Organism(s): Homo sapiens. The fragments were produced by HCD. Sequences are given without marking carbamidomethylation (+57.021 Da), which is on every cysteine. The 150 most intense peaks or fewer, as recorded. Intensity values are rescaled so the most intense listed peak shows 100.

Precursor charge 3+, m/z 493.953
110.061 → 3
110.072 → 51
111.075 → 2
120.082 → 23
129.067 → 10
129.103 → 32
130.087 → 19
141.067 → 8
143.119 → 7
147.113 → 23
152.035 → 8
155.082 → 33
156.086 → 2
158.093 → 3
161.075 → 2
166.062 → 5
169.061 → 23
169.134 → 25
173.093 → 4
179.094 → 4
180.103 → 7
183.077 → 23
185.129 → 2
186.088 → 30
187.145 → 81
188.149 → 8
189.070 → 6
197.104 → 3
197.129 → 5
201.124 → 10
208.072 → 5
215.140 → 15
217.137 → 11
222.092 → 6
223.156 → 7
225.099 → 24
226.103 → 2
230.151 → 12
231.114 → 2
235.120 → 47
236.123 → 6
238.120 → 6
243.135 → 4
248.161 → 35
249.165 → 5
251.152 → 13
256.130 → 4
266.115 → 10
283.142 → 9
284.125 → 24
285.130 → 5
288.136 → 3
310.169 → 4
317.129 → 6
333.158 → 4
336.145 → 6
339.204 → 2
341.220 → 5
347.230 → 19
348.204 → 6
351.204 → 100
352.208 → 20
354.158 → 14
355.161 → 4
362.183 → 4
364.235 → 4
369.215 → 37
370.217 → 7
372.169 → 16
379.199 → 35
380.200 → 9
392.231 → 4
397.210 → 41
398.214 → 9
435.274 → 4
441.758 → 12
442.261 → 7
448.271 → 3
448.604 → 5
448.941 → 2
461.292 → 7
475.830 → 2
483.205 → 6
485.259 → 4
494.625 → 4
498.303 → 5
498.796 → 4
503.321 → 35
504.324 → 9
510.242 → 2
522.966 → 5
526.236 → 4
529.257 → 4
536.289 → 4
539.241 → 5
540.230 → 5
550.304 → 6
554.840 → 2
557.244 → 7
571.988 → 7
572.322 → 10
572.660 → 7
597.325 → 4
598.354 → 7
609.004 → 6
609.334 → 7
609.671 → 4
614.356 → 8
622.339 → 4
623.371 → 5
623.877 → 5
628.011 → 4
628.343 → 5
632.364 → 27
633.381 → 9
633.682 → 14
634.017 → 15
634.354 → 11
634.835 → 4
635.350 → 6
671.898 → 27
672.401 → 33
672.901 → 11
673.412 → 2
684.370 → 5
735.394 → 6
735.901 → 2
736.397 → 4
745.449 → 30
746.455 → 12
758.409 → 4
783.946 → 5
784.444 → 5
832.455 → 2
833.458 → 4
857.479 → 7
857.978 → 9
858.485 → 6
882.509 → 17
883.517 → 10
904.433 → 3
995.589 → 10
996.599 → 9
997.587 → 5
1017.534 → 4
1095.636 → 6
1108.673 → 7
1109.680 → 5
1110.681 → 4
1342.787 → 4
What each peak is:
ion	m/z
y1 +K	147.113
y2 +T	248.161
y3 +V	347.230
y5 +GV	503.321
y6 +E	632.364
y7 +L	745.449
y8 +H	882.509
y8++	441.758
y9 +L	995.589
y9++	498.303
y10 +I	1108.673
y10++	554.840
y11++ +H	623.371
y12 +P	1342.787
y12++	671.898
y12+++	448.271
b2 +HP	235.120
b4 +HI	485.259
b4++	243.135
b5 +L	598.354
y1-H2O	129.103
y1-NH3	130.087
y2-H2O	230.151
y4-NH3++	215.140
y6-H2O	614.356
int. PHI	348.204
int. HIL	364.235
int. PHIL	461.292
H immonium	110.072
H immonium isotope	111.075
b2 isotope	236.123
y2 isotope	249.165
y8++ isotope	442.261
y12+++ isotope	448.604
y12+++ 2nd isotope	448.941
y5 isotope	504.324
y11++ isotope	623.877
y12++ isotope	672.401
y12++ 2nd isotope	672.901
y7 isotope	746.455
y8 isotope	883.517
y9 isotope	996.599
y10 isotope	1109.680
y10 2nd isotope	1110.681
Putative peptide: HPHILHLEGVVTK (almost certain)
Chemical formula: C68H110N20O17
Theoretical neutral mass: 1478.8358 Da
Explained intensity: 36%
Source protein: Ephrin type-A receptor 1 (EPHA1, P21709)
Organism: Homo sapiens